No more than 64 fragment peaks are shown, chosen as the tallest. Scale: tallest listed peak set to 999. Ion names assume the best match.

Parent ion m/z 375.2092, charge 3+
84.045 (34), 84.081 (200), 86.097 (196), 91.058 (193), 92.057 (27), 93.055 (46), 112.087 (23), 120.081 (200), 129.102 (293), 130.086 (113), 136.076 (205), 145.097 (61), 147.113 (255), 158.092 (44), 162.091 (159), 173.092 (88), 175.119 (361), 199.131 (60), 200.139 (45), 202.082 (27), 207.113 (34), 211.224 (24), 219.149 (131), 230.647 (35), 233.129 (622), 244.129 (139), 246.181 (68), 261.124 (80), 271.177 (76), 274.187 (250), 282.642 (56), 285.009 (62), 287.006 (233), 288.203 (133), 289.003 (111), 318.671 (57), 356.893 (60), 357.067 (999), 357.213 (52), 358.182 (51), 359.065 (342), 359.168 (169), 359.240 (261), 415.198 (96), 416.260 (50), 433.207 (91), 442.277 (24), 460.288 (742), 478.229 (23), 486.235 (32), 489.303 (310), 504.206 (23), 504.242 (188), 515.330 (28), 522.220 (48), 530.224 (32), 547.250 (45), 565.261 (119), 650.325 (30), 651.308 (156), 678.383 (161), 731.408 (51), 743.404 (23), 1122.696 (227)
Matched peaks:
175.12 → y1 +R
288.20 → y2 +L
359.24 → y3 +A
460.29 → y4 +T
230.65 → y4(2+)
200.14 → b2 +AK
478.23 → b4 +YD
565.26 → b5 +S
158.09 → y1-NH3
271.18 → y2-NH3
442.28 → y4-H2O
743.40 → y7-H2O
547.25 → b5-H2O
84.08 → imm. K-NH3
86.10 → imm. L/I
112.09 → imm. R-NH3
136.08 → imm. Y
Top candidate: AKYDSVTALR, probability 0.99
PTMs: none
Calculated monoisotopic mass: 1122.6033 Da
Precursor error: +2.2 ppm
Protein's organism: Nitrososphaera viennensis
Observed mass: 1122.606 Da
Residues whose order the peaks leave open: A1-K2, Y3-D4

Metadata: The biological material was derived from Nitrososphaera viennensis EN76. Sample conditions: strain: EN76; material: membrane fraction; medium: freshwater medium with ammonium chloride and pyruvate; setting: continuous bioreactor culture; extract: n-dodecyl-beta-D-maltoside solubilised membrane proteins, gel bands. enzyme=trypsin. Data acquired on Q Exactive HF. Fragment m/z values are singly charged equivalents where a charge could be assigned, and as recorded otherwise.